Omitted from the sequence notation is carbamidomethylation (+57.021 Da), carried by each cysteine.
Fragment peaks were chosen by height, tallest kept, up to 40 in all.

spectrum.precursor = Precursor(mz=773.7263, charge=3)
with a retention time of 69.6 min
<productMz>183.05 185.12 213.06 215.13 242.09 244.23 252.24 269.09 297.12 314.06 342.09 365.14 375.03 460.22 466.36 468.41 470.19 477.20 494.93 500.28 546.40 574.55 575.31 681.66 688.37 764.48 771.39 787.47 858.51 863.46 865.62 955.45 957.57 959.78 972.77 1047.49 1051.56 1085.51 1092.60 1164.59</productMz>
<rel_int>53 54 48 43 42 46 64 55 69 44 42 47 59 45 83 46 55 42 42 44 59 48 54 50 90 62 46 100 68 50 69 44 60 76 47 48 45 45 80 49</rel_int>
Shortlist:
1. QGQYSPMAIEEQVAVIYAGVR[Label:13C(6)15N(4)] (very high)
Modified residues: a heavy SILAC label on R21; Elemental formula: C96[13C]6H161N23[15N]4O32S; Backbone bonds with an ion: 11 of 20; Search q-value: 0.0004; Protein's organism: Homo sapiens; Neutral mass: 2318.157 Da; Stretches of unproven order: Q1-Q3, S5-M7, I9-E11, Y17-V20
Peak assignments: 185.12 -> y1, 314.06 -> b3, 477.20 -> b4, 575.31 -> y5, 681.66 -> b12++, 688.37 -> y6, 764.48 -> y14++, 787.47 -> y7, 858.51 -> y8, 863.46 -> b8, 957.57 -> y9, 1085.51 -> y10

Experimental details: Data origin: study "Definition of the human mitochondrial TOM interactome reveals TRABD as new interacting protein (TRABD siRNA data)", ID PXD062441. Sample species: Homo sapiens. Experimental condition: strain: HEK293 Flp-In T-REx; material: whole cell lysate; medium: SILAC DMEM high glucose with 10% dialyzed FBS; time: 72 h after siRNA transfection; silac mix: TRABD siRNA versus non-targeting siRNA. Peptides were generated by digestion with trypsin. The measurements used Orbitrap Ascend as the mass spectrometer and HCD for fragmentation. Expect fragment mass errors of up to 0.5 m/z.